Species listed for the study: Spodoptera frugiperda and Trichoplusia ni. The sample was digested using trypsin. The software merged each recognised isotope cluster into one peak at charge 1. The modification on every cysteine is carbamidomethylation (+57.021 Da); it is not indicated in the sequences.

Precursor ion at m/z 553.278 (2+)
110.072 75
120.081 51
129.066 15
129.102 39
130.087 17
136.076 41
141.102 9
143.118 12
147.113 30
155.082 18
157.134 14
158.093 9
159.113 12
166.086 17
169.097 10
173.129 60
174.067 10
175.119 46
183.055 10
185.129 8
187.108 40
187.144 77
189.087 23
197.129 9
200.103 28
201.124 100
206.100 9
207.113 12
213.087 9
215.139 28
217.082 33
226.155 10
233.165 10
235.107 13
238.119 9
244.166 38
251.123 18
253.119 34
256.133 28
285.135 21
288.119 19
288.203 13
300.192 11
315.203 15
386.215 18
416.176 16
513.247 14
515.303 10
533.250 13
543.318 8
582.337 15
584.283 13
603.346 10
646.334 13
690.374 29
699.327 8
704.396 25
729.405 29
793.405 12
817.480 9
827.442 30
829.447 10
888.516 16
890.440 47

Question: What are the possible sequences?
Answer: MFHFLDAPK, probability 0.99

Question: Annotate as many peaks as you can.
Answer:
* 147.113 = y1
* 244.166 = y2
* 315.203 = y3
* 543.318 = y5
* 827.442 = y7
* 416.176 = b3
* 129.102 = y1-18
* 130.087 = y1-17
* 226.155 = y2-18
* 251.123 = a2
* 513.247 = int HFLD
* 110.072 = Imm-H
* 120.081 = Imm-F

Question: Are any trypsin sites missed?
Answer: No site was missed.